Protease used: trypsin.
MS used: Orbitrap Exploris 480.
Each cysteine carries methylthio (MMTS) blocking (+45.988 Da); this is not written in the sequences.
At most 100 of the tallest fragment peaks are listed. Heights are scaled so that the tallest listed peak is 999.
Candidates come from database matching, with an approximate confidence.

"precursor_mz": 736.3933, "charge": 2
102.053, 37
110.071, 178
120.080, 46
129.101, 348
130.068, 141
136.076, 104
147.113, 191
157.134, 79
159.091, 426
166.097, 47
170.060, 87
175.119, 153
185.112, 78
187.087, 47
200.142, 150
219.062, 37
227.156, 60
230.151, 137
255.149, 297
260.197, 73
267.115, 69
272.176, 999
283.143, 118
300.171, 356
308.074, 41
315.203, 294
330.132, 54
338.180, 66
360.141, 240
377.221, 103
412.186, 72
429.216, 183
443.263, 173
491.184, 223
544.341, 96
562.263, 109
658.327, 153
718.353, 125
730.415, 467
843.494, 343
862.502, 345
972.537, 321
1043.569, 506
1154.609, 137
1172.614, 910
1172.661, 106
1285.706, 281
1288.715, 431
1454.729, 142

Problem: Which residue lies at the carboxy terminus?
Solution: That is lysine (K).

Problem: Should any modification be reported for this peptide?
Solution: No, none to report.

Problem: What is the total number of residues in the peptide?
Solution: Peptide length = 13 residues.

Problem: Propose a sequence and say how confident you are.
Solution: WLEAELGETKPAK
Probability: 99%

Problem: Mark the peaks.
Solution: 129.10 y1-18 | 147.11 y1 | 159.09 imm W | 230.15 int. TK | 272.18 a2 | 300.17 b2 | 315.20 y3 | 330.13 int. EAE | 429.22 b3 | 544.34 y5 | 730.42 y7 | 843.49 y8 | 972.54 y9 | 1043.57 y10 | 1154.61 y11-18 | 1172.61 y11 | 1285.71 y12

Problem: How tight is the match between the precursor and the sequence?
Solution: The deviation from the calculated m/z of 736.3932 is +0.1 ppm.

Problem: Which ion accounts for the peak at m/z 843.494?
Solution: m/z: 843.494 | Ion: y8 | Description: the last 8 residues (LGETKPAK), charge 1+